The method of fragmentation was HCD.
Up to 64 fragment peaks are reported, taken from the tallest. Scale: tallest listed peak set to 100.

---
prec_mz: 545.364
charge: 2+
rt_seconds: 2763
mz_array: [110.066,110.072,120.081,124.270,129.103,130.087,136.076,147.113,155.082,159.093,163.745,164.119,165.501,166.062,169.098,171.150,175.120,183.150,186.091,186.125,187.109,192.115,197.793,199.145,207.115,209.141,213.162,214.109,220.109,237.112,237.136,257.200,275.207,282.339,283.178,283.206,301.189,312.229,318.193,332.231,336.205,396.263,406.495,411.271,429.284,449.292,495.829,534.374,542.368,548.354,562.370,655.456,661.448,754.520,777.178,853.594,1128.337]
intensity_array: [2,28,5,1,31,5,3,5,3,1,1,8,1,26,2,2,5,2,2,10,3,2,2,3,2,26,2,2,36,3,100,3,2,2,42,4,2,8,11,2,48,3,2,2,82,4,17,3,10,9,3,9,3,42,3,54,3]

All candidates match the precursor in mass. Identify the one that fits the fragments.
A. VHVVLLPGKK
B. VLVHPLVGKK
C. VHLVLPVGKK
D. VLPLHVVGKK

A
Count of matched b and y ions: 13 for A, 7 for B, 8 for C and 5 for D.

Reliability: 0.99
Ion assignments:
  147.11 y1
  275.21 y2
  332.23 y3
  429.28 y4
  542.37 y5
  655.46 y6
  754.52 y7
  853.59 y8
  495.83 y9^2
  237.14 b2
  336.21 b3
  548.35 b5
  661.45 b6
  129.10 y1-H2O
  130.09 y1-NH3
  257.20 y2-H2O
  411.27 y4-H2O
  318.19 b3-H2O
  209.14 a2
  155.08 int. PG
  171.15 int. VV-CO
  186.13 int. GK
  199.15 int. VV
  213.16 int. VL
  283.18 int. PGK
  312.23 int. VVL
  396.26 int. LPGK
  449.29 int. HVVL
  110.07 immonium H